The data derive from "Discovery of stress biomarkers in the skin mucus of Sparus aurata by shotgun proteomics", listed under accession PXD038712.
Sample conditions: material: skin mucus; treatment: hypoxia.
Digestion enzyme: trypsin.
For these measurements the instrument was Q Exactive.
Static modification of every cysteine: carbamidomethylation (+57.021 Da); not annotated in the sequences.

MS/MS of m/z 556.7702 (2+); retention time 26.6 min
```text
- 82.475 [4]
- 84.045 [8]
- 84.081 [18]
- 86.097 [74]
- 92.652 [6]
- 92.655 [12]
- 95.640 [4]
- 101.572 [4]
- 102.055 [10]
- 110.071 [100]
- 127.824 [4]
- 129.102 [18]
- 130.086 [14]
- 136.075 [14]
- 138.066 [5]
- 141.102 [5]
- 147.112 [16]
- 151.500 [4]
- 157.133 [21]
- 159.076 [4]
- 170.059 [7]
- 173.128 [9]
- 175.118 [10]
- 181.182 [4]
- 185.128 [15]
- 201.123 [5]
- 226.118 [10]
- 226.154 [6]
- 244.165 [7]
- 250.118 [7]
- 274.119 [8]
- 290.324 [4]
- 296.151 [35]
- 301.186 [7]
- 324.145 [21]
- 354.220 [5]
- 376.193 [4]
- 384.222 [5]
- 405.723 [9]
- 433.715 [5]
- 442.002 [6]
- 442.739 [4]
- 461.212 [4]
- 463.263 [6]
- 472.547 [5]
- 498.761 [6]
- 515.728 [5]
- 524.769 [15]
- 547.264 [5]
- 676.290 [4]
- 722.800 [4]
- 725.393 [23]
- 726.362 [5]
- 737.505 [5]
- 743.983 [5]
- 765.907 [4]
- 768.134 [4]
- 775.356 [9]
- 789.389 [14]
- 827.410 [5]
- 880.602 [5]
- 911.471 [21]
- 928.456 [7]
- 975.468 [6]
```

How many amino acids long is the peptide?
Number of residues: 10.

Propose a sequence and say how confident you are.
#1 HWGGNIM[+15.9949]GPK	confident

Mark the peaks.
m/z 147.11: y1 +K
m/z 244.17: y2 +P
m/z 301.19: y3 +G
m/z 789.39: y8
m/z 975.47: y9 +W
m/z 324.15: b2 +HW
m/z 129.10: y1-18
m/z 130.09: y1-17
m/z 226.15: y2-18
m/z 384.22: y4-64
m/z 725.39: y8-64
m/z 911.47: y9-64
m/z 296.15: a2
m/z 524.77: precursor-64^2
m/z 84.08: Imm-K-17
m/z 86.10: Imm-L/I
m/z 110.07: Imm-H

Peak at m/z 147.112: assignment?
At m/z 147.112: y1, corresponding to the last residue (K), charge 1+.

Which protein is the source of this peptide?
60S ribosomal protein L7a (RPL7A, A0A671W8S7), residues 236 to 245.